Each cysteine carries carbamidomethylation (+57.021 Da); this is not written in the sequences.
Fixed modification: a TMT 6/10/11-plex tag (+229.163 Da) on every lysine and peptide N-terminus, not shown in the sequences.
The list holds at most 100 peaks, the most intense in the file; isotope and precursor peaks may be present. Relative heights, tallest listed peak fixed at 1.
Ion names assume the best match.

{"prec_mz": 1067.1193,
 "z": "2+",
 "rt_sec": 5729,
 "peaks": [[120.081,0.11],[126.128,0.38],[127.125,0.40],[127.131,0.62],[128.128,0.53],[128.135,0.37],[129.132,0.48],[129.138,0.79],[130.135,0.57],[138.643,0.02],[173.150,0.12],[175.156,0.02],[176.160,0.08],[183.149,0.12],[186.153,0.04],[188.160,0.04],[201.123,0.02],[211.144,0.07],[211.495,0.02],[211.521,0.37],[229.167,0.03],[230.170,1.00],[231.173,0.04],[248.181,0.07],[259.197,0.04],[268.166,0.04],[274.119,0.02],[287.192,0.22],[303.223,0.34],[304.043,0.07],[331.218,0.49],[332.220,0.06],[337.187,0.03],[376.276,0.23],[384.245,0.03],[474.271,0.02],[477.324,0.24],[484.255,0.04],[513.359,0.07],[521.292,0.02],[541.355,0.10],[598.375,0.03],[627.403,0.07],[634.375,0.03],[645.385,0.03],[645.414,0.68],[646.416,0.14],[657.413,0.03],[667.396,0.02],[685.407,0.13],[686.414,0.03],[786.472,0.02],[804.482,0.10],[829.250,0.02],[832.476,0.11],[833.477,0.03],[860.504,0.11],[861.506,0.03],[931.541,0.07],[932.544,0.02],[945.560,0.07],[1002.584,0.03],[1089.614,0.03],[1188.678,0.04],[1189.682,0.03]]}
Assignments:
  376.28 y(1)
  477.32 y(2)
  645.41 y(4)
  860.50 y(6)
  931.54 y(7)
  1188.68 y(10)
  331.22 b(1)
  541.36 b(3)
  598.38 b(4)
  685.41 b(5)
  832.48 b(6)
  945.56 b(7)
  1002.58 b(8)
  1089.61 b(9)
  627.40 y(4)-H2O
  667.40 b(5)-H2O
  303.22 a(1)
  513.36 a(3)
  657.41 a(5)
  804.48 a(6)
  183.15 int PI-CO
  201.12 int SL
  211.14 int PI
  268.17 int PIG
  120.08 F immonium
  230.17 tag ion
  126.13 tag reporter
  127.13 tag reporter
  127.13 tag reporter
  128.13 tag reporter
  128.14 tag reporter
  129.13 tag reporter
  129.14 tag reporter
  130.14 tag reporter
  231.17 tag ion isotope
  332.22 b(1) isotope
  646.42 y(4) isotope
  686.41 b(5) isotope
  833.48 b(6) isotope
  861.51 y(6) isotope
  932.54 y(7) isotope
  1189.68 y(10) isotope
Leading candidate: TPIGSFLGSLASQPATK [confident]
Theoretical neutral mass: 2132.2247 Da | Matched intensity: 86% | Organism: Mus musculus | Precursor neutral mass: 2132.224 Da | Order not shown by the fragments: P2-I3, S12-Q13, P14-A15

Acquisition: Sample source (organism): Mus musculus. Liver lysed in urea/CHAPS buffer, desalted, TMT-10-plex labelled; nano-UPLC (C18, 150 min gradient) on Q Exactive HF; search against mouse UniProt in ProteomeDiscoverer 2.2. Recorded for this sample: material: liver. Enzyme: trypsin. Mass spectrometer: Q Exactive HF.